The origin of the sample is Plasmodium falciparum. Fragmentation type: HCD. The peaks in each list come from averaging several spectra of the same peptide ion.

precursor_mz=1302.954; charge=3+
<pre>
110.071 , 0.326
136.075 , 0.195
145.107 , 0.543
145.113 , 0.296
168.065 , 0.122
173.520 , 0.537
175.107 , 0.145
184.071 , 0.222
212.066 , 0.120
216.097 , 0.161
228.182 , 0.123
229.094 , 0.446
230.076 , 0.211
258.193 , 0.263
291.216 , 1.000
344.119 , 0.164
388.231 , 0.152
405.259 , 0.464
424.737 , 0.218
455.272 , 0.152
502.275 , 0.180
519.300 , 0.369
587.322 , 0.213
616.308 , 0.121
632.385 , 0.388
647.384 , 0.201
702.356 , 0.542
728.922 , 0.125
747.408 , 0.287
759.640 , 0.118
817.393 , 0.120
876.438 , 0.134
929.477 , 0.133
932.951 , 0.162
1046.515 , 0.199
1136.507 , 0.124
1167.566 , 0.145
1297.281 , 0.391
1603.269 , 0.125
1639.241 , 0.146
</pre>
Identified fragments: 291.216 is y1; 405.259 is y2; 519.300 is y3; 632.385 is y4; 747.408 is y5; 1136.507 is y8; 932.951 is y13++; 1046.515 is y15++; 1603.269 is y25++; 258.193 is b1; 587.322 is b4; 702.356 is b5; 929.477 is b7; 388.231 is y2-NH3; 502.275 is y3-NH3; 455.272 is b3-H2O; 1297.281 is p-NH3+++; 216.097 is internal-NT; 229.094 is internal-NN; 230.076 is internal-ND; 344.119 is internal-NDN; 616.308 is internal-NK(itraq4)DN; 145.107 is whole tag
Proposed peptide: (itraq4)-INTNDNINNDSLNNDNINK(itraq4)DNINC(cam)DDINNK(itraq4), probability 90%
PTMs: an iTRAQ 4-plex tag on the N-terminus, an iTRAQ 4-plex tag on K19, carbamidomethylation on C24 and an iTRAQ 4-plex tag on K30; Molecular formula: C148[13C]9H256N49[15N]3O62S; Calculated mass: 3905.8411 Da; Matched intensity: 67%; Cleavages seen: 12 of 29; Residues whose order the peaks leave open: N2-N4, N6-I7, N8-D15, N16-I17, N18-I22, N23-D25